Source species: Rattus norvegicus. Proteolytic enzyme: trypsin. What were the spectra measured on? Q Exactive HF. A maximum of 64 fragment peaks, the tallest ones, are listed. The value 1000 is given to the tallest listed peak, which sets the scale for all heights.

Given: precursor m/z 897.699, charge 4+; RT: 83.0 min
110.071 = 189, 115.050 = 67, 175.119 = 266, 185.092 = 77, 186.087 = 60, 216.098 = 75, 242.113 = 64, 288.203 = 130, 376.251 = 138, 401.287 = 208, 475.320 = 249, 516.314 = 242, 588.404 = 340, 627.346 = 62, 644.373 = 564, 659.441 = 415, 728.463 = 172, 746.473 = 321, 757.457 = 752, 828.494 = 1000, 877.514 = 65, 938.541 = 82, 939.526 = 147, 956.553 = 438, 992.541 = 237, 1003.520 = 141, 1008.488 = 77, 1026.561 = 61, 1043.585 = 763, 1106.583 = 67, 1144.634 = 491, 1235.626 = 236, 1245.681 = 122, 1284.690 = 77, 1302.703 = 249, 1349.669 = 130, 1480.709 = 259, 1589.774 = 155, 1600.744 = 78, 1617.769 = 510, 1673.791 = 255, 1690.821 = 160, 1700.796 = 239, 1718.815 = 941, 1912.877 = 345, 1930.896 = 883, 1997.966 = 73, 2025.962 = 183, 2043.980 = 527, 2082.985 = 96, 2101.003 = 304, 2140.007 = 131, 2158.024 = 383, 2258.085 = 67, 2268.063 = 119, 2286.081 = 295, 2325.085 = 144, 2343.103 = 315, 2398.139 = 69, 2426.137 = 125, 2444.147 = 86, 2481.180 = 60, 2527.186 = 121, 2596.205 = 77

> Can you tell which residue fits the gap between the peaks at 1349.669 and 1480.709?
The residue matching the gap of 131.040 is methionine (M), residue mass 131.040.

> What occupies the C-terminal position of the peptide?
Residue: arginine (R).

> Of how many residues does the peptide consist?
31 residues in total.

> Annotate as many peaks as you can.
{"y(1)+": 175.119, "y(2)+": 288.203, "y(3)+": 401.287, "y(4)+": 516.314, "y(5)+": 644.373, "y(6)+": 757.457, "y(7)+": 828.494, "y(8)+": 956.553, "y(9)+": 1043.585, "y(10)+": 1144.634, "y(11)+": 1245.681, "y(12)+": 1302.703, "b(1)+": 376.251, "b(2)+": 475.320, "b(3)+": 588.404, "b(4)+": 659.441, "b(5)+": 746.473, "b(6)+": 877.514, "b(7)+": 992.541, "b(8)+": 1106.583, "b(9)+": 1235.626, "b(10)+": 1349.669, "b(11)+": 1480.709, "b(12)+": 1617.769, "b(13)+": 1718.815, "b(15)+": 1930.896, "b(16)+": 2043.980, "b(17)+": 2101.003, "b(18)+": 2158.024, "b(19)+": 2286.081, "b(20)+": 2343.103, "b(21)+": 2444.147, "y(5)-NH3+": 627.346, "y(8)-H2O+": 938.541, "y(8)-NH3+": 939.526, "y(9)-NH3+": 1026.561, "y(12)-H2O+": 1284.690, "b(5)-H2O+": 728.463, "b(12)-NH3+": 1600.744, "b(13)-H2O+": 1700.796, "b(15)-H2O+": 1912.877, "b(16)-H2O+": 2025.962, "b(17)-H2O+": 2082.985, "b(18)-H2O+": 2140.007, "b(19)-H2O+": 2268.063, "b(20)-H2O+": 2325.085, "b(21)-H2O+": 2426.137, "b(22)-H2O+": 2527.186, "a(12)+": 1589.774, "a(13)+": 1690.821, "a(19)+": 2258.085, "GG internal": 115.050, "GQ internal": 186.087, "SQ internal": 216.098, "imm(H)": 110.071}

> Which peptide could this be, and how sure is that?
(+304.21)-AVLASMDNENMHTPDIGGQGTTSQAIQDIIR
Confidence in the match: 99%
Not ruled out: none

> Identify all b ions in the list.
b1, b2, b3, b4, b5, b6, b7, b8, b9, b10, b11, b12, b13, b15, b16, b17, b18, b19, b20 and b21.